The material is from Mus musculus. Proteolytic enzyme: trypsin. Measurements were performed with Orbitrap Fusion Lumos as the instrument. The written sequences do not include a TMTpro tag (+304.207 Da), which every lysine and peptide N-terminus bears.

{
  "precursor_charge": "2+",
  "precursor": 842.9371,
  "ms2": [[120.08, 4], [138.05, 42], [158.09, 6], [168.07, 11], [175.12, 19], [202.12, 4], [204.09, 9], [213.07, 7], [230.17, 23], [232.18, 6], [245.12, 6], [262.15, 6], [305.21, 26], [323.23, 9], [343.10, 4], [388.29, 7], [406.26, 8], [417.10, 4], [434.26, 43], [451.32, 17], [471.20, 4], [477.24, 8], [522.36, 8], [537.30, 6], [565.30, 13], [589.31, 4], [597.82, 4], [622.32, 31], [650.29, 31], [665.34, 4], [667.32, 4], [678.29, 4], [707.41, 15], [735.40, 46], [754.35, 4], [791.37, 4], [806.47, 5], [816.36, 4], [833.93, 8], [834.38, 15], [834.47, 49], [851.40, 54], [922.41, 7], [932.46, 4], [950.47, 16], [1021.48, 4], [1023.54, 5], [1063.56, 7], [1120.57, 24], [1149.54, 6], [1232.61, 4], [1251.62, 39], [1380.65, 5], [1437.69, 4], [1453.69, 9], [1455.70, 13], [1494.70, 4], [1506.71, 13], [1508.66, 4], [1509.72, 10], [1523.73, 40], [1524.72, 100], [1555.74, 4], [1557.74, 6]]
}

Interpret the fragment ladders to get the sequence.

Converting the precursor at m/z 842.9371 (2+) to neutral mass gives 1683.860 Da.

Reading the y ions from the C-terminus, with water plus a proton (19.018) as the start:
y1 175.12: +156.10 = R
y2 262.15: +87.03 = S
y? 477.24: +215.09 = a gap, perhaps N + T, or Q + S
y? 667.32: +190.08 = W(+3.99)
y? 754.35: +87.03 = S
y? 851.40: +97.05 = P
y? 950.47: +99.07 = V
y? 1063.56: +113.09 = L/I
y? 1120.57: +57.01 = G
y? 1251.62: +131.05 = M
Last y ion to whole peptide (MH+): 433.25 = E with the terminal +304.21

For the b series, read from the N-terminus and start from a proton (1.007):
b1 434.26: +433.25 = E with the terminal +304.21
b2 565.30: +131.04 = M
b3 622.32: +57.02 = G
b4 735.40: +113.08 = L/I
b5 834.47: +99.07 = V

Putting the steps together: EMGLVPSW(kyn)<215.09>SR. This is not a full sequence. Any L could be I.

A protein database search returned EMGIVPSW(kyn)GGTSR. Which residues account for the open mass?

The gap of 215.09 is GGT, calculated 215.091.
The peptide's calculated mass is 1683.857 Da.

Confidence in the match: 90%
Identified fragments: y1 +R 175.12 | y2 +S 262.15 | y5 +GGT 477.24 | y6 +W(kyn) 667.32 | y7 +S 754.35 | y8 +P 851.40 | y9 +V 950.47 | y10 +I 1063.56 | y11 +G 1120.57 | y12 +M 1251.62 | b1 +E 434.26 | b2 +M 565.30 | b3 +G 622.32 | b4 +I 735.40 | b5 +V 834.47 | y1-17 158.09 | y2-17 245.12 | y6-17 650.29 | y8-17 834.38 | y9-18 932.46 | a1 406.26 | a2 537.30 | a4 707.41 | a5 806.47 | prec-18^2+ 833.93 | intact tag 305.21